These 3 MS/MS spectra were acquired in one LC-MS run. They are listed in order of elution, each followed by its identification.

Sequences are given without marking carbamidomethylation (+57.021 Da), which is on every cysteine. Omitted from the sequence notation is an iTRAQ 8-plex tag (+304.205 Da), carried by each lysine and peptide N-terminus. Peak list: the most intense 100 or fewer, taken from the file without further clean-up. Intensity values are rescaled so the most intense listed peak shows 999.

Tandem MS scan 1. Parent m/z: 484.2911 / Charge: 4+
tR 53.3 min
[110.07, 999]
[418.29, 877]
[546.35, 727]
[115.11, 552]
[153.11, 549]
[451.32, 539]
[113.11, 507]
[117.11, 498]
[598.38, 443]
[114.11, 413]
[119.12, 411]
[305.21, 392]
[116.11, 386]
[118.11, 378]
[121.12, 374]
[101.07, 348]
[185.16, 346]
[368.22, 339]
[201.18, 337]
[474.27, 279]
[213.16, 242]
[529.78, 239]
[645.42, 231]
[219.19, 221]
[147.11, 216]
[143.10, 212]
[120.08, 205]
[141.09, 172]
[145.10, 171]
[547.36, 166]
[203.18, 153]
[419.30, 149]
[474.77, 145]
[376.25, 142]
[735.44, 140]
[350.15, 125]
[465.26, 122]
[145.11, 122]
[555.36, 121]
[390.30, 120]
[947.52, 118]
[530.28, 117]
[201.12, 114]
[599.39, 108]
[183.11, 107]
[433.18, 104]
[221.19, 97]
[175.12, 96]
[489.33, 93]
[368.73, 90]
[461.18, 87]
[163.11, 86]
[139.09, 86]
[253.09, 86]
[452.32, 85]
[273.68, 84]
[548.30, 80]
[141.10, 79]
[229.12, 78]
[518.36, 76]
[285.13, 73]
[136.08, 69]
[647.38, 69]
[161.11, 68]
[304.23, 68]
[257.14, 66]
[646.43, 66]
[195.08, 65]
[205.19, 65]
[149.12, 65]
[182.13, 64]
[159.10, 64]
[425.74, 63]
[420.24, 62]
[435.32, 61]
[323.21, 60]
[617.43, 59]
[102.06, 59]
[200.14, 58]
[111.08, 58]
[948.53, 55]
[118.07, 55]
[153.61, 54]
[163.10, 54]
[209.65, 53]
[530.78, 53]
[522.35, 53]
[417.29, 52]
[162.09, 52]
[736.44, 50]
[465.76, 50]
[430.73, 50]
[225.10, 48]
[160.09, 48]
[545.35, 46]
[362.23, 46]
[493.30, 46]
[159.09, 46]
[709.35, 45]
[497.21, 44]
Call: IQVLVEPDHFK via the M+1 peak - firm
PTMs: only the fixed ones | Protein match: Galectin-3 (LGALS3, P17931) | Organism: Homo sapiens
Peak identities: [(101.07, "immonium Q"), (102.06, "immonium E"), (110.07, "immonium H"), (111.08, "immonium H M+1"), (113.11, "reporter"), (114.11, "reporter"), (115.11, "reporter"), (116.11, "reporter"), (117.11, "reporter"), (118.11, "reporter"), (119.12, "reporter"), (121.12, "reporter"), (185.16, "internal VL-CO"), (201.12, "internal VE-CO"), (213.16, "internal VL"), (225.10, "internal DH-CO"), (229.12, "internal VE"), (253.09, "internal DH"), (257.14, "internal HF-CO"), (285.13, "internal HF"), (305.21, "cleaved tag"), (350.15, "internal PDH"), (368.22, "y3(2+)"), (368.73, "y3(2+) M+1"), (390.30, "a1"), (418.29, "b1"), (419.30, "b1 M+1"), (425.74, "y4(2+)"), (451.32, "y1"), (452.32, "y1 M+1"), (465.26, "y5-H2O(2+)"), (465.76, "y5-H2O(2+) M+1"), (474.27, "y5(2+)"), (474.77, "y5(2+) M+1"), (497.21, "internal PDHF"), (518.36, "a2"), (529.78, "y6-H2O(2+)"), (530.28, "y6-H2O(2+) M+1"), (530.78, "y6-H2O(2+) M+2"), (546.35, "b2"), (547.36, "b2 M+1"), (598.38, "y2"), (599.39, "y2 M+1"), (617.43, "a3"), (645.42, "b3"), (646.43, "b3 M+1"), (735.44, "y3"), (736.44, "y3 M+1"), (947.52, "y5"), (948.53, "y5 M+1")]

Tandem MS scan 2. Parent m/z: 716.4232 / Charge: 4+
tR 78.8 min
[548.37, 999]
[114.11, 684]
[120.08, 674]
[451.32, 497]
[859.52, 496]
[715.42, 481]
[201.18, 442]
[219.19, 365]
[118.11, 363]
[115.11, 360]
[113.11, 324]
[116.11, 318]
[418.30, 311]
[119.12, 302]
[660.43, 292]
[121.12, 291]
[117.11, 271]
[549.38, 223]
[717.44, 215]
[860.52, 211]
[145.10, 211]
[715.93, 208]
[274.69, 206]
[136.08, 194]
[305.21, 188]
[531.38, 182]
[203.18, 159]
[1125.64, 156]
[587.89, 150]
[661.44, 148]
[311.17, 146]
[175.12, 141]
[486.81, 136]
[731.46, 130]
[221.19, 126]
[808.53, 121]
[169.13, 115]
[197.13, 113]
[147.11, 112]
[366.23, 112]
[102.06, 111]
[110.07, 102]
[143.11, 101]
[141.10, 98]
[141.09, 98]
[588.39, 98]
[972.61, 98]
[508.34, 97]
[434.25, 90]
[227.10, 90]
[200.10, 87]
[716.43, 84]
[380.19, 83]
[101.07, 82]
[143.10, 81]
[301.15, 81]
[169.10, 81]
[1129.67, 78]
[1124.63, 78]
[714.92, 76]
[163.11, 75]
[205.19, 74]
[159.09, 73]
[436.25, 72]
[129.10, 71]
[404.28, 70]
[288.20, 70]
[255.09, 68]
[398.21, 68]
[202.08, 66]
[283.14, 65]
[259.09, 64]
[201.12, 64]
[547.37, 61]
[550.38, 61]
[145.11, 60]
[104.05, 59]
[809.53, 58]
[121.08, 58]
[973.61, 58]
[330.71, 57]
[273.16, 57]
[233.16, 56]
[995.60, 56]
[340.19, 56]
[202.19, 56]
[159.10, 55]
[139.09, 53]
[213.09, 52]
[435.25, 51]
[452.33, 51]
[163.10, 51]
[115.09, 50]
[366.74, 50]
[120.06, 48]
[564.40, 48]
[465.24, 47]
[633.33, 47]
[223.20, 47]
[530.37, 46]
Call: LLEAQIASGGVVDPVNSVFLPK via the M+1 peak - good
PTMs: only the fixed ones | Protein match: Desmoplakin (DSP, P15924) | Organism: Homo sapiens
Peak identities: [(101.07, "immonium Q"), (102.06, "immonium E"), (113.11, "reporter"), (114.11, "reporter"), (115.11, "reporter"), (116.11, "reporter"), (117.11, "reporter"), (118.11, "reporter"), (119.12, "reporter"), (121.12, "reporter"), (202.08, "internal SGG"), (274.69, "y2(2+)"), (283.14, "internal VNS-H2O"), (301.15, "internal VNS"), (311.17, "internal PVN"), (398.21, "internal PVNS"), (418.30, "b1"), (451.32, "y1"), (531.38, "b2"), (548.37, "y2"), (549.38, "y2 M+1"), (550.38, "y2 M+2"), (660.43, "b3"), (731.46, "b4"), (808.53, "y4"), (809.53, "y4 M+1"), (859.52, "b5"), (860.52, "b5 M+1"), (972.61, "b6"), (973.61, "b6 M+1")]

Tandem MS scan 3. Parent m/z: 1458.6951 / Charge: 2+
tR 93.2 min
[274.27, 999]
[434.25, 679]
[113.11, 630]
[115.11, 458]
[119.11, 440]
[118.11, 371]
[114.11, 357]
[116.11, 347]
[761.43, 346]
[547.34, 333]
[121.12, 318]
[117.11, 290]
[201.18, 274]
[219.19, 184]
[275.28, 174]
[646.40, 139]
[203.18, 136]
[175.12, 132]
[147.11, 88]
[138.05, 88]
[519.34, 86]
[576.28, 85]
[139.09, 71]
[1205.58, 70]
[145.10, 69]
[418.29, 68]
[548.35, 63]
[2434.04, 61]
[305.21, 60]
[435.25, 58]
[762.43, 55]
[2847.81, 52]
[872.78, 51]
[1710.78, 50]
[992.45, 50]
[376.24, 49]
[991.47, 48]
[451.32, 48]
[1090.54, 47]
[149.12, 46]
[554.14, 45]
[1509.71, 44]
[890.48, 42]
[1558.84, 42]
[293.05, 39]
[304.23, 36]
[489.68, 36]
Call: ELVDEEADEAYELLSQAESWQR via the M+2 peak - good; or ELVDEEADEAYELLSQ[Deamidated]AESWQR via the M+1 peak - speculative
A deamidated peptide is hard to tell from a heavier isotope of the unmodified one.
PTMs: only the fixed ones | Protein match: Laminin subunit alpha-4 (LAMA4, Q16363) | Organism: Homo sapiens
Peak identities for the first candidate: [(113.11, "reporter"), (114.11, "reporter"), (115.11, "reporter"), (116.11, "reporter"), (117.11, "reporter"), (118.11, "reporter"), (119.11, "reporter"), (121.12, "reporter"), (175.12, "y1"), (305.21, "cleaved tag"), (434.25, "b1"), (435.25, "b1 M+1"), (519.34, "a2"), (547.34, "b2"), (548.35, "b2 M+1"), (576.28, "y4"), (646.40, "b3"), (761.43, "b4"), (762.43, "b4 M+1"), (890.48, "b5"), (991.47, "y8"), (1090.54, "b7"), (1205.58, "b8"), (1509.71, "y12")]

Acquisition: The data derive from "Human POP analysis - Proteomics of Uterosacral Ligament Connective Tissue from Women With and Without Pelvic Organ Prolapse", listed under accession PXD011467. The sample derives from Homo sapiens. Experimental condition: material: uterosacral ligament connective tissue. The peptides come from proteins digested with trypsin. Which instrument? Q Exactive.